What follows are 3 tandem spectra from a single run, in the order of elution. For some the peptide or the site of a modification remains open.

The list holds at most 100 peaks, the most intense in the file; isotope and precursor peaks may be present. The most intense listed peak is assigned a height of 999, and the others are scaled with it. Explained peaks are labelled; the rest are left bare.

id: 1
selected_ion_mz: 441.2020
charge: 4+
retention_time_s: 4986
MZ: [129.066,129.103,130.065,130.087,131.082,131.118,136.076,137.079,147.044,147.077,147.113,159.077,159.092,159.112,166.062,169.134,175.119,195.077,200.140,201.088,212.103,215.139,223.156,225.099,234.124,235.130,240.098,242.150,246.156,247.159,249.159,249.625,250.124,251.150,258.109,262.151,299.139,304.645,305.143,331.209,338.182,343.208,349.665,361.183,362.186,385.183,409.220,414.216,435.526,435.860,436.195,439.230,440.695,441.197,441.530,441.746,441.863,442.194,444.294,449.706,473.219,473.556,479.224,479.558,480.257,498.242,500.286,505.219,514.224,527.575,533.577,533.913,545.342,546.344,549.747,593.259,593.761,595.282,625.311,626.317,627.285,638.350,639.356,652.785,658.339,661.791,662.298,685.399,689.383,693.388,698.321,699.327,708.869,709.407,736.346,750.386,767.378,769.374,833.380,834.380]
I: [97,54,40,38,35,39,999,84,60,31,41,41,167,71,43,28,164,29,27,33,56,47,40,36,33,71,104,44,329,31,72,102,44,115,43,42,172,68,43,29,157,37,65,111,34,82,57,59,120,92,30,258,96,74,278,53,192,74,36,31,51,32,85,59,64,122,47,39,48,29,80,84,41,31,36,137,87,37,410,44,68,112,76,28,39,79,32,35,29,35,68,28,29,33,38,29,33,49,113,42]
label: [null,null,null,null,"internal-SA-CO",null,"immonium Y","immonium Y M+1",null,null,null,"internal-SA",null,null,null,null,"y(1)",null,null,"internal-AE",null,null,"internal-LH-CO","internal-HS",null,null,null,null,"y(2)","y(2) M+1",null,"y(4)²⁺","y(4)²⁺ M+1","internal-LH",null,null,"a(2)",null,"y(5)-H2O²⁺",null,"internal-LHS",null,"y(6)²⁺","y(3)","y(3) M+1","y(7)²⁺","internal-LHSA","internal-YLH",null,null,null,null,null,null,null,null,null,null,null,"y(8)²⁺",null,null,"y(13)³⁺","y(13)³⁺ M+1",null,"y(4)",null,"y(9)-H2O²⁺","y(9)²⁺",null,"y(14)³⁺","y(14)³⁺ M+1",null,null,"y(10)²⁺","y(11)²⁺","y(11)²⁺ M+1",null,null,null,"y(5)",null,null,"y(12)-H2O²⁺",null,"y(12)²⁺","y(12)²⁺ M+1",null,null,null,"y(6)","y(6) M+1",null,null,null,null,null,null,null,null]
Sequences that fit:
#1 YYLHSAEEAAEHN(deam)AR 0.99
Modified residues: deamidation on N13 | Bond coverage: 14 of 14 | Precursor neutral mass: 1760.779 Da

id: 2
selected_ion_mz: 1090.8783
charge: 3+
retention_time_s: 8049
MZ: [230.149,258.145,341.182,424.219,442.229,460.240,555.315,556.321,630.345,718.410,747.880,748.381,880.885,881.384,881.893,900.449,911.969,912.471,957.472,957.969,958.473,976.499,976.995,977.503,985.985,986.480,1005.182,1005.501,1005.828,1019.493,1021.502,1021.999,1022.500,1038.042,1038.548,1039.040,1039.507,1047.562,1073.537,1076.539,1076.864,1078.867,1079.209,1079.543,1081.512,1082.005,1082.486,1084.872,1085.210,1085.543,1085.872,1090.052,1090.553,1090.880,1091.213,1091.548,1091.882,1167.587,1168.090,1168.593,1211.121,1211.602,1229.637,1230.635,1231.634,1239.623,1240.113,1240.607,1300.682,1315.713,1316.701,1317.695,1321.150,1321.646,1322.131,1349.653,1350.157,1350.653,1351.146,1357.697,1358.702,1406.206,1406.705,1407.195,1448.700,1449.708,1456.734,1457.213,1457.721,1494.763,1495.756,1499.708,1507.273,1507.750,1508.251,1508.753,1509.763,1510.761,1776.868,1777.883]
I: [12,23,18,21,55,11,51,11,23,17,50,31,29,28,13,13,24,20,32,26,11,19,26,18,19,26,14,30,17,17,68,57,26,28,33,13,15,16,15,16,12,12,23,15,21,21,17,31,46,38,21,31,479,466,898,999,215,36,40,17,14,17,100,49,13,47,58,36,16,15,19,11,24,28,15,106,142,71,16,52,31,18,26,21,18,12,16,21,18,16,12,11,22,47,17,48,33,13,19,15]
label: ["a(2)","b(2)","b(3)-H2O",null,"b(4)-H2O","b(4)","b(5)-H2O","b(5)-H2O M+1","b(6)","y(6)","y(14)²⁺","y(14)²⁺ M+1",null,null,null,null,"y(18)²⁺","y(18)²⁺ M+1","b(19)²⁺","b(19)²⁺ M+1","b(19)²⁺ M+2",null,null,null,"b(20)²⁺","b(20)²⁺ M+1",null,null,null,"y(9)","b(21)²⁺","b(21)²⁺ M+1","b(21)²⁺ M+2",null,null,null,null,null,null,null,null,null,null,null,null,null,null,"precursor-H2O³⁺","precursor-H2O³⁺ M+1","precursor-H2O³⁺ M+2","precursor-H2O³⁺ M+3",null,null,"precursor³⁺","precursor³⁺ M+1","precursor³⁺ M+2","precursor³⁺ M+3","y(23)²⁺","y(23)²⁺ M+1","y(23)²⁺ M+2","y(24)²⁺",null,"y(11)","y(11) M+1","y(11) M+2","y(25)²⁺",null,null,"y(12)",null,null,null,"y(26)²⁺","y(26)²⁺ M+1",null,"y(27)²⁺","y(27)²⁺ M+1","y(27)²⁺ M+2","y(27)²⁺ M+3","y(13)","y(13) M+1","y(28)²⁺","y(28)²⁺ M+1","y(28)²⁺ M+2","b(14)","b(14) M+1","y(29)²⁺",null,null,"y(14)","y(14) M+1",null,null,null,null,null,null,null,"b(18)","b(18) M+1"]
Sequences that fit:
#1 (cam)-VTTTIGYGSPNKGDTAGVHGAPLGEDETVLTR 0.70
Precursor neutral mass: 3269.613 Da

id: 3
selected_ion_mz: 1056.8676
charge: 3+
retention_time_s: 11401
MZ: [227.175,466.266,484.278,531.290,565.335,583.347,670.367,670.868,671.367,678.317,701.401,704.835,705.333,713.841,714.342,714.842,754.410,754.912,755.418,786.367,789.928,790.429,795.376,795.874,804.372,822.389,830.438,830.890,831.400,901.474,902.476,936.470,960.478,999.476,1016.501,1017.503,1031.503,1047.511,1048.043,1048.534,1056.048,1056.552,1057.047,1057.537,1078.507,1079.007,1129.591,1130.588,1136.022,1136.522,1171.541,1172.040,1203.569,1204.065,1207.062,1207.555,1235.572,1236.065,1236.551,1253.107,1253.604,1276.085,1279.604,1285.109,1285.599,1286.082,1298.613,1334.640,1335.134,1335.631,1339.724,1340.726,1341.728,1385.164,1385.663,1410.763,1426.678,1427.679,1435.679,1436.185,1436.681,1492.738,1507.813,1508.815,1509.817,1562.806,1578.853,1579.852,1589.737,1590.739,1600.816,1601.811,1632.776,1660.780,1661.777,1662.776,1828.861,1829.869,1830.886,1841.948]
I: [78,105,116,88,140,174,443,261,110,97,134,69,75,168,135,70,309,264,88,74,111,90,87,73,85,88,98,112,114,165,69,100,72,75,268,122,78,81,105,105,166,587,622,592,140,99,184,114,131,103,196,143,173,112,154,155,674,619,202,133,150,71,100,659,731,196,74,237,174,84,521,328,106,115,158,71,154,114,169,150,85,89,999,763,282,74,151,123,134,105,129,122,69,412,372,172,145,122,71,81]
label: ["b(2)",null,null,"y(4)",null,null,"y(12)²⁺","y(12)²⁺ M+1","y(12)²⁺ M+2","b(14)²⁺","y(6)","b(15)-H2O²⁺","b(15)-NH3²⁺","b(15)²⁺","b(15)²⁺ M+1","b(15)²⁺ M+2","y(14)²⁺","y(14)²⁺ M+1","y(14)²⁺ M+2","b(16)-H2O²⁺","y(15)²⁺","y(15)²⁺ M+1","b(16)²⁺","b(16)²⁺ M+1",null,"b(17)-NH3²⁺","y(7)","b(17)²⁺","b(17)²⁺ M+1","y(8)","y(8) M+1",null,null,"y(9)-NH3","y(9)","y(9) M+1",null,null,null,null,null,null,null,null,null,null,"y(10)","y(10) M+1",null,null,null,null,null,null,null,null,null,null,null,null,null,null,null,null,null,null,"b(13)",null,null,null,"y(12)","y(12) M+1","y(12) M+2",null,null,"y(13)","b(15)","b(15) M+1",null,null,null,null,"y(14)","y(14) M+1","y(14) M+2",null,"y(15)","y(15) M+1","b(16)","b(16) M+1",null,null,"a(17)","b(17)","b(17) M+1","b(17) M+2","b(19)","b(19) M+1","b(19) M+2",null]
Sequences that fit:
#1 LLEGDRGPNTGGMGAYAPAPLLDAEGLEQVR as its M+1 isotope 0.99
Modified residues: none | Bond coverage: 14 of 30 | Precursor neutral mass: 3167.581 Da (M+1 peak)

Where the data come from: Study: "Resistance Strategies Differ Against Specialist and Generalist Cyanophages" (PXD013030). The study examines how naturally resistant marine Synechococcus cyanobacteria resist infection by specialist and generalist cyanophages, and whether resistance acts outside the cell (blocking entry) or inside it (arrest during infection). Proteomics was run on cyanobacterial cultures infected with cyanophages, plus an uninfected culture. Sample conditions: organism: Synechococcus; treatment: cyanophage infection. Digestion enzyme: trypsin. Tandem mass spectra were obtained on Q Exactive by means of HCD fragmentation.